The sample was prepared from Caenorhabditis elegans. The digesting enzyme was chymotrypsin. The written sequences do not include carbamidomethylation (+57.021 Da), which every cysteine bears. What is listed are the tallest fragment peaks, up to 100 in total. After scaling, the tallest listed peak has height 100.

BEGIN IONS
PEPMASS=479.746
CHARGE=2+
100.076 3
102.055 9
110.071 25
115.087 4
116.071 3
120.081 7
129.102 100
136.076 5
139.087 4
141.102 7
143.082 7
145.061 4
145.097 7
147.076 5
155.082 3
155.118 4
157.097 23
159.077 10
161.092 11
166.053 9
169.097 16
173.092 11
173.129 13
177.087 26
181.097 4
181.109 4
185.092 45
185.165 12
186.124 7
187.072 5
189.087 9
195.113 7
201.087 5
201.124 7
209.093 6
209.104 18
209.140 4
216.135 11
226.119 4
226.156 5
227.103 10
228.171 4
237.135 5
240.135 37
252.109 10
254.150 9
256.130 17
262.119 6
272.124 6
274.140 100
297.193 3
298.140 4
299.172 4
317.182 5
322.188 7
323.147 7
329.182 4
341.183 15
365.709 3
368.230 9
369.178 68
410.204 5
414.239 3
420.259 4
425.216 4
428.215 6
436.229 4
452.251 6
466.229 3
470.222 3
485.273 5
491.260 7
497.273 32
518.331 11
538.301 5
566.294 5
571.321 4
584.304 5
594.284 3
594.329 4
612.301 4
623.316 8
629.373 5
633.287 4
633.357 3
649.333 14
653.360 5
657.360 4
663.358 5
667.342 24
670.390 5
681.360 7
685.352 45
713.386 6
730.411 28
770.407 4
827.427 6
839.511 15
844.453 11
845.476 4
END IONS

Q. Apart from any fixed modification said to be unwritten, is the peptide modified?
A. No reportable modification.

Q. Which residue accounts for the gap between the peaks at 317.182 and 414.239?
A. Measured gap 97.057 versus residue mass 97.053: a match to proline (P).

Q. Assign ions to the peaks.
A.
177.09 → y2
274.14 → y3
770.41 → y8
189.09 → b2
317.18 → b3
414.24 → b4
485.27 → b5
685.35 → b7
159.08 → y2-H2O
256.13 → y3-H2O
299.17 → b3-H2O
538.30 → b6-H2O
667.34 → b7-H2O
161.09 → a2
657.36 → a7
240.14 → internal-PAA
272.12 → internal-AAE
297.19 → internal-KPA
298.14 → internal-AEP
368.23 → internal-KPAA
369.18 → internal-PAAE
466.23 → internal-PAAEP
102.06 → Imm-E

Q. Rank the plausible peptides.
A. TSKPAAEPSA (confidence 0.99)